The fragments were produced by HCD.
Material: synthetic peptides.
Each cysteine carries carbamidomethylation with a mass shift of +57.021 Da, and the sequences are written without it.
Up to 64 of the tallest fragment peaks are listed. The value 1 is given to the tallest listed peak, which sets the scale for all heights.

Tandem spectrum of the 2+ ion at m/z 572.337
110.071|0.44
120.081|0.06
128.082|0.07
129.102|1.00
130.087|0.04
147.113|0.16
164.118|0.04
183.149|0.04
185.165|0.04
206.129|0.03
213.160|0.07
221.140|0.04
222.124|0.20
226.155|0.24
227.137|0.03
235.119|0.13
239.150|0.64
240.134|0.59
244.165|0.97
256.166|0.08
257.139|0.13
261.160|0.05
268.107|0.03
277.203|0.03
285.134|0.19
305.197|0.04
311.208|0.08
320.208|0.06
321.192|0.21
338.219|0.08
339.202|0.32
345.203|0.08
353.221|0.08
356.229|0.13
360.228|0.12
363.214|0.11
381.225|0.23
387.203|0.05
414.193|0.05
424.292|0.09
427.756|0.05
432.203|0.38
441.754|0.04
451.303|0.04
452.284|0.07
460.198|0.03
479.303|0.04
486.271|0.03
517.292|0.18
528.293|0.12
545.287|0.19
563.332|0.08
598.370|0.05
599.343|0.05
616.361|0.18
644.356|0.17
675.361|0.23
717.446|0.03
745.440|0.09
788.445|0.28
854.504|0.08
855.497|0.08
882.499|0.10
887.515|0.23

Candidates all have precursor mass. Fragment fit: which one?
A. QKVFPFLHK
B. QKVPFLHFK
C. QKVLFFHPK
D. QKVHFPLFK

C.

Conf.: high, 99%
Marked peaks: {"y1": 147.113, "y2": 244.165, "y3": 381.225, "y4": 528.293, "y5": 675.361, "y6": 788.445, "y7": 887.515, "b3": 356.229, "y1-H2O": 129.102, "y1-NH3": 130.087, "y2-NH3": 227.137, "y3-H2O": 363.214, "b2-H2O": 239.150, "b2-NH3": 240.134, "b3-H2O": 338.219, "b3-NH3": 339.202, "b4-H2O": 451.303, "b4-NH3": 452.284, "b4-H2O++": 226.155, "b5-H2O": 598.370, "b6-H2O": 745.440, "b7-H2O": 882.499, "b7-H2O++": 441.754, "prec-H2O++": 563.332, "internal VL-CO": 185.165, "internal VL": 213.160, "internal HP": 235.119, "internal FH-CO": 257.139, "internal LF": 261.160, "internal FH": 285.134, "internal VLF": 360.228, "internal FFH": 432.203, "internal LFFH": 545.287, "imm(H)": 110.071, "imm(F)": 120.081}